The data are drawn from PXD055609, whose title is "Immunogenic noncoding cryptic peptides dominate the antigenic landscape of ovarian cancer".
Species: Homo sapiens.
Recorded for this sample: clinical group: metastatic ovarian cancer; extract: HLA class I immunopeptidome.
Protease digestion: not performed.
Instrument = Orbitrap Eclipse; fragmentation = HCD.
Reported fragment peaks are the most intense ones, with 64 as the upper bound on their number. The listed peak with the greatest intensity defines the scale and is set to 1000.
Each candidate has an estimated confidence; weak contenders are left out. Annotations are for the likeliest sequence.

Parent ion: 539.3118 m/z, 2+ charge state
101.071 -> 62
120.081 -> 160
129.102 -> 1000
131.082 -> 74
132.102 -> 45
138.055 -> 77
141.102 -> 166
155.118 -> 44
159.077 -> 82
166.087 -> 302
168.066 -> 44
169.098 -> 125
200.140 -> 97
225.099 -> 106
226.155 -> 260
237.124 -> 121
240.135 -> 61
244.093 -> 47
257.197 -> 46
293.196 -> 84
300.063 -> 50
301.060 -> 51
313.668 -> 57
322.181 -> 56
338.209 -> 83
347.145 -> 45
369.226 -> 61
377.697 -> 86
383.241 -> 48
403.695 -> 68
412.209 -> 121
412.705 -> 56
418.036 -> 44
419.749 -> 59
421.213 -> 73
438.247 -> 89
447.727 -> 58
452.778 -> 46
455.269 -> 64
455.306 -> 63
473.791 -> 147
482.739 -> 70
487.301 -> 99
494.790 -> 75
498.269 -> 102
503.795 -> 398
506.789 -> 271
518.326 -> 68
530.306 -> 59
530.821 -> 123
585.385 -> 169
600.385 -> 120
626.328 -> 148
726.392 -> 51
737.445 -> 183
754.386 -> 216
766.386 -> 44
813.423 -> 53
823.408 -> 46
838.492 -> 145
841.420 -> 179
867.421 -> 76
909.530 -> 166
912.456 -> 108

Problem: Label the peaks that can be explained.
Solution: y1 +L = 132.10 | y4 +RQA = 487.30 | y5 +I = 600.39 | y6 +H = 737.45 | y6 2+ = 369.23 | y7 +T = 838.49 | y7 2+ = 419.75 | y8 +A = 909.53 | y8 2+ = 455.27 | y9 2+ +P = 503.80 | b2 +AP = 169.10 | b3 +A = 240.14 | b8 2+ = 438.25 | y9-H2O 2+ = 494.79 | a2 = 141.10 | prec-H2O 2+ = 530.31 | imm Q = 101.07

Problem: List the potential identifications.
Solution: APATHIRQAL (0.99)

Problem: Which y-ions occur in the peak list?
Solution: y1, y4, y5, y6, y7, y8 and y9.

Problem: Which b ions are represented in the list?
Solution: b2, b3 and b8.

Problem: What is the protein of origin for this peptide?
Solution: Golgi-associated kinase 1A (GASK1A, Q9UFP1), residues 55 to 64.

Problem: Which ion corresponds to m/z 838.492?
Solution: Peak at m/z 838.492, assigned y7: the last 7 residues (THIRQAL), charge 1+.